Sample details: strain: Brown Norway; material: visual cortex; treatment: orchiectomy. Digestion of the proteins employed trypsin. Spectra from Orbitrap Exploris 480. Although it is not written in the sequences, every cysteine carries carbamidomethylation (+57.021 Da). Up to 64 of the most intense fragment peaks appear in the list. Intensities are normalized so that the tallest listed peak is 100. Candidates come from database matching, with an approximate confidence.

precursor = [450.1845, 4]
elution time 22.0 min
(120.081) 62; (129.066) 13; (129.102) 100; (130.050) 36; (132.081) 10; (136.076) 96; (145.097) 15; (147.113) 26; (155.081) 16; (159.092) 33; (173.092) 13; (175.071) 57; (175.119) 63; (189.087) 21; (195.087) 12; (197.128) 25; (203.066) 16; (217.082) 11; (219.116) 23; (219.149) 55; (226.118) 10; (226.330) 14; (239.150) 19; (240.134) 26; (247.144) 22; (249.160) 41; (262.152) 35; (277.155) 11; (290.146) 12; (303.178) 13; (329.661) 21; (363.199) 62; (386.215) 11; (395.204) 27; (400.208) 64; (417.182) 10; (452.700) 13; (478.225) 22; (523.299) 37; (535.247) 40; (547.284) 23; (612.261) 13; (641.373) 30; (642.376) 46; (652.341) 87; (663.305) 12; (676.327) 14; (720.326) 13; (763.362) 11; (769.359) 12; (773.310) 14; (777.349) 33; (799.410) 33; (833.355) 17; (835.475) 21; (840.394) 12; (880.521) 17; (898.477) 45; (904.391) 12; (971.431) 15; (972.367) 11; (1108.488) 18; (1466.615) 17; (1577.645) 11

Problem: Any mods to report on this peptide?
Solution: No, nothing to report.

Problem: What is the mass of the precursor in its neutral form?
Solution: Take the m/z, subtract 1.00728, multiply what remains by 4, and you get 1796.709 Da.

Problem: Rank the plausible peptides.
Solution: DSEGWDHGHGGGAGDTSR
Conf.: very strong, 99%

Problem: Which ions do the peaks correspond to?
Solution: 175.12 y1, 262.15 y2, 363.20 y3, 478.23 y4, 535.25 y5, 663.31 y7, 720.33 y8, 777.35 y9, 971.43 y11, 1108.49 y12, 612.26 y13^2, 1466.62 y15, 203.07 b2, 1577.65 y16-H2O, 175.07 a2, 159.09 imm(W)

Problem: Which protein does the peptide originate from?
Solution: Rabphilin-3A (Rph3a, P47709), residues 244 to 261.

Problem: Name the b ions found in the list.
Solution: b2.

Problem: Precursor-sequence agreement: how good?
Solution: Using the theoretical m/z of 450.1847, one obtains an error of -0.5 ppm.

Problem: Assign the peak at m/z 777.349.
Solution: m/z 777.349 is y9: the last 9 residues (GGGAGDTSR), charge 1+.